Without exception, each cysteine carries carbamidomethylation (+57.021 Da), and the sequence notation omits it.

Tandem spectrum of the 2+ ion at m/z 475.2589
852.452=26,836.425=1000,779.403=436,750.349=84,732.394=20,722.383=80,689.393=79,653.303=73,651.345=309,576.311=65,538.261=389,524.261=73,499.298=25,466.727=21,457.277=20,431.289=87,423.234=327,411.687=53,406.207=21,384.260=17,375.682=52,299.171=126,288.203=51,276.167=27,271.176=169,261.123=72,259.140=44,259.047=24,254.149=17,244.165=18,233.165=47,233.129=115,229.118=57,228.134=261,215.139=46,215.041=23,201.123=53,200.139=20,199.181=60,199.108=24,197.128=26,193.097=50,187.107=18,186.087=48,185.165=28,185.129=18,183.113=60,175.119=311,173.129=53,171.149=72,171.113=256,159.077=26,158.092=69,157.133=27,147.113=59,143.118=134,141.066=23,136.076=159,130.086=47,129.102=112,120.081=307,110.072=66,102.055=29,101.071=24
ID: LGGAIDFTR (0.99)
Modified residues: none; Molecular formula: C42H68N12O13; Matched intensity: 70%; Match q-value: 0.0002; Species: Stylophora pistillata
Annotation: y1 +R 175.119, y2 +T 276.167, y3 +F 423.234, y4 +D 538.261, y5 +I 651.345, y6 +A 722.383, y7 +G 779.403, y8 +G 836.425, b2 +LG 171.113, b3 +G 228.134, b4 +A 299.171, y1-NH3 158.092, y2-NH3 259.140, y3-NH3 406.207, y4-NH3++ 261.123, a2 143.118, a3 200.139, a4 271.176, int AI-CO 157.133, int AI 185.129, int GGA 186.087, int ID-CO 201.123, int ID 229.118, F immonium 120.081

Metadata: Peptides were generated by digestion with trypsin. Spectrometer: Q Exactive HF.